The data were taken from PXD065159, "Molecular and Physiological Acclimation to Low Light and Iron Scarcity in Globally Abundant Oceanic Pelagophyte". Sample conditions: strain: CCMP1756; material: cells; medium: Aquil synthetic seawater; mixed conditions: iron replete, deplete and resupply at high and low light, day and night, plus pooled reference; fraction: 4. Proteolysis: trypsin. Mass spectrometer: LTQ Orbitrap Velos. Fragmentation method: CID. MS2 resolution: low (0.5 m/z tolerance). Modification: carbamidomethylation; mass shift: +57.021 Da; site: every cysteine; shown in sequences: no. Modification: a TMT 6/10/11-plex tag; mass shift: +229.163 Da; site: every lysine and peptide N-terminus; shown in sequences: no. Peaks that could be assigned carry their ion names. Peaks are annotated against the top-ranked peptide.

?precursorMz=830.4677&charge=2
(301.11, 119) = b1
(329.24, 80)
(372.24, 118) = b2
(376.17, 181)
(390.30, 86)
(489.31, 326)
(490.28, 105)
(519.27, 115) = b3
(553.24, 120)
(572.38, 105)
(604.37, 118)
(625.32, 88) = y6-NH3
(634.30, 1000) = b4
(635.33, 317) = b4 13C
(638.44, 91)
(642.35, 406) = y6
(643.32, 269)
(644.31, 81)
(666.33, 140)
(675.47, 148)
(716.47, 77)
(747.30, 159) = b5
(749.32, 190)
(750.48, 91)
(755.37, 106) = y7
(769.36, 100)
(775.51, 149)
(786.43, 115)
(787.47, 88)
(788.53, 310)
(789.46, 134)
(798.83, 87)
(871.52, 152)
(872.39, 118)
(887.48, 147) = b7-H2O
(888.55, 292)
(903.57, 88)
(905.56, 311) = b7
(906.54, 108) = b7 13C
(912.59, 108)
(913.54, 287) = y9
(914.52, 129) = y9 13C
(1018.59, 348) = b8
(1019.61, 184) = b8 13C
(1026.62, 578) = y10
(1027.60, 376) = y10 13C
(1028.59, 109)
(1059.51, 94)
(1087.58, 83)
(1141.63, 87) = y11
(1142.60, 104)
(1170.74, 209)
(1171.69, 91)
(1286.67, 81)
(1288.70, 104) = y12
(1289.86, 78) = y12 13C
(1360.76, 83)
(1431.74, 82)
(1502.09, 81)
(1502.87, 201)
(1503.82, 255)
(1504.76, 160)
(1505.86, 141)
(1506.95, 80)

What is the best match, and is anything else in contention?
  AAFDISAIPGLAER: 0.99